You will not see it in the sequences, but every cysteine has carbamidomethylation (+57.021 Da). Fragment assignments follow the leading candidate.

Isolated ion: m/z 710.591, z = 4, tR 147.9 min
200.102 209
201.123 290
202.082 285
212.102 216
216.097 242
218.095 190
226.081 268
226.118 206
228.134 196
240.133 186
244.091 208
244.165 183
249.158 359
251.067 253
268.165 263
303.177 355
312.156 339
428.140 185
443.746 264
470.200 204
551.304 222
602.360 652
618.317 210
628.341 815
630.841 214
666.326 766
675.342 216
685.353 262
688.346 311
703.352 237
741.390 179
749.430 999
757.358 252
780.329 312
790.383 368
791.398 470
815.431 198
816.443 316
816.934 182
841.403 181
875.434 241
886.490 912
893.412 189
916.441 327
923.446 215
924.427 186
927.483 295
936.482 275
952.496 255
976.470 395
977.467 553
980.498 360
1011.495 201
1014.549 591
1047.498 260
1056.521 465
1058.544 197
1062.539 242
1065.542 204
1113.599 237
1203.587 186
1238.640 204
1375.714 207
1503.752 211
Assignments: 749.430 (y6), 886.490 (y7), 602.360 (y5), 1014.549 (y8), 980.498 (y16^2), 816.443 (y13^2), 688.346 (y11^2), 936.482 (y15-NH3^2), 443.746 (y7^2), 1113.599 (y9), 630.841 (y10^2), 1503.752 (y12), 1375.714 (y11), 1203.587 (y20-H2O^2), 741.390 (y18^3)
First choice: GDQNSDVYAQEKQDFVQHFSQIVR as its M+1 isotope, probable
Calculated monoisotopic mass: 2837.3369 Da
Matched intensity: 30%
Cleavages seen: 11 of 23
Source protein: Farnesyl pyrophosphate synthase (FDPS, P14324)
Residues: 69-92
Precursor neutral mass: 2838.335 Da (M+1 peak)
Order not shown by the fragments: G1-D6, V7-Y8, A9-E11, S20-R24

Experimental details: The sample analysed here came from Homo sapiens. Conditions of this sample: material: colon mucosa biopsy; clinical group: rheumatoid arthritis, gastrointestinal healthy; method: label-free LC-MS/MS, Q Exactive Plus, positive DDA. The technique used to fragment the peptides was HCD.